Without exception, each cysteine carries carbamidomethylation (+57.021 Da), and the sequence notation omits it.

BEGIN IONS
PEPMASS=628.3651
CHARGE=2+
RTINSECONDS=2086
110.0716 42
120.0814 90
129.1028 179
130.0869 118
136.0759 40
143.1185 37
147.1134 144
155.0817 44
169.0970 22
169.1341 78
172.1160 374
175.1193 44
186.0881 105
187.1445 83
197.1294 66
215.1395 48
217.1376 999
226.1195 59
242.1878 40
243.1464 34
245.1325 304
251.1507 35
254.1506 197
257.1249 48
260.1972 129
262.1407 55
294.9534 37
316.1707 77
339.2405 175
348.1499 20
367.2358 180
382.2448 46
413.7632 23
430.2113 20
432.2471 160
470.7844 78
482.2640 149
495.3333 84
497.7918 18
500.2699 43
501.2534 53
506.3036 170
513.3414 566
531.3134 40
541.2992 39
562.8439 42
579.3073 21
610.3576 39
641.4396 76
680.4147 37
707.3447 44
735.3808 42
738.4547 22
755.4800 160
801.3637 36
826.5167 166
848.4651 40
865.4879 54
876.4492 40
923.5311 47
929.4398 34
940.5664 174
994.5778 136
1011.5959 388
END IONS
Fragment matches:
147.11 y1 +K
260.20 y2 +L
513.34 y5 +PGV
641.44 y6 +K
755.48 y7 +N
826.52 y8 +A
413.76 y8++
940.57 y9 +N
470.78 y9++
1011.60 y10 +A
506.30 y10++
562.84 y11++ +I
245.13 b2 +MI
316.17 b3 +A
430.21 b4 +N
501.25 b5 +A
129.10 y1-H2O
130.09 y1-NH3
242.19 y2-H2O
738.45 y7-NH3
923.53 y9-NH3
994.58 y10-NH3
497.79 y10-NH3++
217.14 a2
155.08 internal PG
186.09 internal AN
243.15 internal NK
254.15 internal PGV
257.12 internal ANA
367.24 internal PGVL
382.24 internal KPGV
First choice: MIANANKPGVLK (0.99)
Modifications: none
Formula: C55H98N16O15S
Mass error: +3.0 ppm
Backbone bonds with an ion: 9 of 11
Protein match: Calmegin (CLGN, O14967)
Species: Homo sapiens
Neutral mass: 1254.716 Da

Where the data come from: Taxonomy: Homo sapiens. MS2 fragmentation method: HCD.